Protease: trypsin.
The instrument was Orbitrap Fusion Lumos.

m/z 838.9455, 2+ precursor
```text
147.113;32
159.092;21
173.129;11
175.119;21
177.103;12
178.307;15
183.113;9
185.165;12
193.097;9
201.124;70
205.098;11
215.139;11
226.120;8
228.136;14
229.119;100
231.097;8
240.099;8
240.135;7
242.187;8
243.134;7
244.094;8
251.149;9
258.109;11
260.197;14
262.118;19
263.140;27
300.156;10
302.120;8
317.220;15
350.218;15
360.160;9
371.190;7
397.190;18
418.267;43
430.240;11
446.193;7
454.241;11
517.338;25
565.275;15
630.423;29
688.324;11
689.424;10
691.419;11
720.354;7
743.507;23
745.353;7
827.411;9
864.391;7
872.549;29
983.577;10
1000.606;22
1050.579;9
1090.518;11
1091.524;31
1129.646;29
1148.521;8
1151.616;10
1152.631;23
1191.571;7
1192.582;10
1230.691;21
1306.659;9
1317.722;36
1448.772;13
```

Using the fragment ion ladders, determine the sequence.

Converting the precursor at m/z 838.9455 (2+) to neutral mass gives 1675.876 Da.

In the y series, reading runs from the C-terminus and begins at water plus a proton (19.018):
y1 147.113: +128.095 = K
y2 260.197: +113.084 = L/I
y3 317.220: +57.023 = G
y4 418.267: +101.047 = T
y5 517.338: +99.071 = V
y6 630.423: +113.085 = L/I
y7 743.507: +113.084 = L/I
y8 872.549: +129.042 = E
y9 1000.606: +128.057 = Q
y10 1129.646: +129.040 = E
y11 1230.691: +101.045 = T
y12 1317.722: +87.031 = S
y13 1448.772: +131.050 = M
Step from the last y ion to MH+: 228.11 = a gap consistent with D + L/I, or E + V, or M + P

b ions in order from the N-terminus, measured from a proton (1.007):
b2 229.119: +228.112 = a gap consistent with D + L/I, or E + V, or M + P
b3 360.160: +131.041 = M

The steps fix [228.112 Da]MSTEQELLVTGLK, where a mass stands for residues that they leave open. Read L as L or I.

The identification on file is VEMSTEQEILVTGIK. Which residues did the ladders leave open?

- VE: calculated 228.111, observed 228.112
Calculated mass 1675.870 Da; observed 1675.876 Da.

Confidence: very strong, 99%
Interpreted peaks: 147.113 -> y1 | 201.124 -> a2 | 215.139 -> internal EI-CO | 229.119 -> b2 | 231.097 -> internal TE | 240.099 -> internal EQ-H2O | 242.187 -> y2-H2O | 243.134 -> internal EI | 258.109 -> internal EQ | 260.197 -> y2 | 317.220 -> y3 | 360.160 -> b3 | 418.267 -> y4 | 446.193 -> internal STEQ | 517.338 -> y5 | 630.423 -> y6 | 743.507 -> y7 | 872.549 -> y8 | 983.577 -> y9-NH3 | 1000.606 -> y9 | 1129.646 -> y10 | 1230.691 -> y11 | 1317.722 -> y12 | 1448.772 -> y13